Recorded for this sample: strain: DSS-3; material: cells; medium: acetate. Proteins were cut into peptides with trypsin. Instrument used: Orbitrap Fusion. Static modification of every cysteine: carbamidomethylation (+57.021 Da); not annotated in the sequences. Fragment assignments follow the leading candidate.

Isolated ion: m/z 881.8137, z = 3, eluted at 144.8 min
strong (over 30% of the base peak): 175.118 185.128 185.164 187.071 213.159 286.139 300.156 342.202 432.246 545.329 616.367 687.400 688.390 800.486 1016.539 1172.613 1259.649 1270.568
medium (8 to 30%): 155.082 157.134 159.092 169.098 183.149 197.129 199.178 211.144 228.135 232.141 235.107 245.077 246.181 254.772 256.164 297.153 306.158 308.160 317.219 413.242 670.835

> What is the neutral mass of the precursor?
That works out to 2642.419 Da: (m/z − 1.00728) × 3.

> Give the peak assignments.
157.134 → internal-AL-CO
185.128 → internal-AL
185.164 → a2
187.071 → internal-DA
213.159 → b2
228.135 → internal-GIG
235.107 → internal-SF
245.077 → internal-DE
246.181 → y2
256.164 → internal-AAL
286.139 → internal-DAV
300.156 → internal-VEA
317.219 → y3
342.202 → b3
413.242 → b4
432.246 → y4
545.329 → y5
616.367 → y6
687.400 → y7
800.486 → y8
1016.539 → b11
1172.613 → y11
1259.649 → y12

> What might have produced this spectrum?
LVEAGIGSFAALAALSDEQIAAIDAVK
Chance of being right: 0.99